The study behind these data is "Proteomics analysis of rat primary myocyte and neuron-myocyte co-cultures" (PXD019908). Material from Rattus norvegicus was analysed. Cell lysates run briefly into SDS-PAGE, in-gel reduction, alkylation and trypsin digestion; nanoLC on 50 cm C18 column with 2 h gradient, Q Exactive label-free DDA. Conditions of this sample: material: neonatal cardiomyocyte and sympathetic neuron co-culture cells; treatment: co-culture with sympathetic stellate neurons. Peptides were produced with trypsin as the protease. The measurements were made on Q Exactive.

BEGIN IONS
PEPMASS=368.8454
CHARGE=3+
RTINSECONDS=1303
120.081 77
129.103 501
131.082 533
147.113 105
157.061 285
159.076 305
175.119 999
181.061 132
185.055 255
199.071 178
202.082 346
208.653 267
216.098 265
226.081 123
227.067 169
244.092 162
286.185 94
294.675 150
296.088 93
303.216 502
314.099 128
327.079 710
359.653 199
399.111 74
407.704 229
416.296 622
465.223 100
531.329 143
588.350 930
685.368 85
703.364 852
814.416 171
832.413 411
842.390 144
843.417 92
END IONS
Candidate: ASNEDGDIKR
Chance of being right: 0.99
Modifications: none | Elemental formula: C43H73N15O19 | Intensity explained: 70% | Bonds covered: 8 of 9 | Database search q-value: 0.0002 | Protein: SUMO-activating enzyme subunit 2 (Uba2, B1WC32) | Protein's organism: Rattus norvegicus | Observed mass: 1103.514 Da | Stretches of unproven order: A1-S2
Peak annotations: 131.082 [a2], 159.076 [b2], 175.119 [y1], 202.082 [int(SN)], 208.653 [y3(2+)], 216.098 [int(NE-CO)], 226.081 [int(NE-H2O)], 244.092 [int(NE)], 286.185 [y2-NH3], 294.675 [y5(2+)], 303.216 [y2], 407.704 [y7-H2O(2+)], 416.296 [y3], 465.223 [y8-NH3(2+)], 531.329 [y4], 588.350 [y5], 685.368 [y6-H2O], 703.364 [y6], 814.416 [y7-H2O], 832.413 [y7]